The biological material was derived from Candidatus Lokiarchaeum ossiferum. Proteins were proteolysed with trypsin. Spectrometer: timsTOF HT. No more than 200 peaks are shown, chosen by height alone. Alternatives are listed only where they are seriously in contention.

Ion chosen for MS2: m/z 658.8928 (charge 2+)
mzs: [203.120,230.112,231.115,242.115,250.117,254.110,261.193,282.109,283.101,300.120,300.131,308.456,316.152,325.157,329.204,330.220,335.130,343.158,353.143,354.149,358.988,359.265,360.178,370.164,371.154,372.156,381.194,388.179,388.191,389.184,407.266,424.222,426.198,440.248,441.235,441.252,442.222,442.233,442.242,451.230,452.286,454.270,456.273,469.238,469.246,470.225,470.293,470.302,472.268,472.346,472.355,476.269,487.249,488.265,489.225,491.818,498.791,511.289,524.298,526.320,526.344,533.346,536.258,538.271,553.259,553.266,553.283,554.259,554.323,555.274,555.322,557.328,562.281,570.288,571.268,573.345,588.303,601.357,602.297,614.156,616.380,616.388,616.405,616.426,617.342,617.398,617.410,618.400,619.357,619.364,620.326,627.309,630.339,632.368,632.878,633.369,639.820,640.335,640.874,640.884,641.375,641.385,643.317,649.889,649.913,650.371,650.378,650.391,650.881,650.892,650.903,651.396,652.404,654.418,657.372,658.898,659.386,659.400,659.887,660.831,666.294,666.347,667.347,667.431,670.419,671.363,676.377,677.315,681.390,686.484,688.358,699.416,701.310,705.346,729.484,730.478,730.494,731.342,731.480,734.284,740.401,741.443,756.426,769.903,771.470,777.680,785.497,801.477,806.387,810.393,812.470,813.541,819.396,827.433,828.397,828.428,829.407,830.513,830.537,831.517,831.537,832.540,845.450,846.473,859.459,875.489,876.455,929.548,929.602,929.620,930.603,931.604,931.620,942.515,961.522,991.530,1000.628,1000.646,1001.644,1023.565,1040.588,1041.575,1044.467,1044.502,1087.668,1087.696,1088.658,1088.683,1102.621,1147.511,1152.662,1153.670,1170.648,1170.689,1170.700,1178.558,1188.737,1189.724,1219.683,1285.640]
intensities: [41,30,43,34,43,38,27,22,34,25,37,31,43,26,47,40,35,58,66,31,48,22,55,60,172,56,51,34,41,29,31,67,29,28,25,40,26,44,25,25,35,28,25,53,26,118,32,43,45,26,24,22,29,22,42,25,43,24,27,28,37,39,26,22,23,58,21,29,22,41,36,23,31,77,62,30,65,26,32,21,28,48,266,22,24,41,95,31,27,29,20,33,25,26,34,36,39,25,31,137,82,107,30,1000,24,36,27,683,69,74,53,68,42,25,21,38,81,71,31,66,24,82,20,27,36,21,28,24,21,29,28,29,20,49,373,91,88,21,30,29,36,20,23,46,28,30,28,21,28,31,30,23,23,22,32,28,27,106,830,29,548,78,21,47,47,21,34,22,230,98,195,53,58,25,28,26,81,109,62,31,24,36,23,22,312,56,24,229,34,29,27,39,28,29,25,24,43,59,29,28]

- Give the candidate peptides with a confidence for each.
  QTSAVTLGSLVIK - almost certain

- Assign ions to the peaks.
  230.11: b2, 300.12: b3-NH3, 359.27: y3, 371.15: b4-NH3, 372.16: b4-NH3 13C, 388.18: b4, 469.24: b5-H2O, 470.23: b5-NH3, 472.35: y4, 487.25: b5, 491.82: y10-H2O 2+, 570.29: b6-H2O, 571.27: b6-NH3, 588.30: b6, 616.41: y6, 649.89: prec-H2O 2+, 650.37: prec-NH3 2+, 658.90: prec 2+, 729.48: y7, 730.49: y7 13C, 740.40: b8-H2O, 827.43: b9-H2O, 828.40: b9-NH3, 829.41: b9-NH3 13C, 830.54: y8, 831.54: y8 13C, 832.54: y8 13C2, 845.45: b9, 929.60: y9, 930.60: y9 13C, 931.60: y9 13C2, 1000.65: y10, 1001.64: y10 13C, 1087.67: y11, 1152.66: b12-H2O, 1170.69: b12, 1170.70: y12-H2O, 1188.74: y12

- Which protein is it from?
  3-ketoacyl-CoA thiolase (NEF87_002392, A0ABY6HTA3), residues 23 to 35.

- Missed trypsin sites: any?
  Missed cleavages: none.

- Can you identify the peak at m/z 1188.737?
  mz=1188.737; ion=y12; description=the last 12 residues (TSAVTLGSLVIK), charge 1+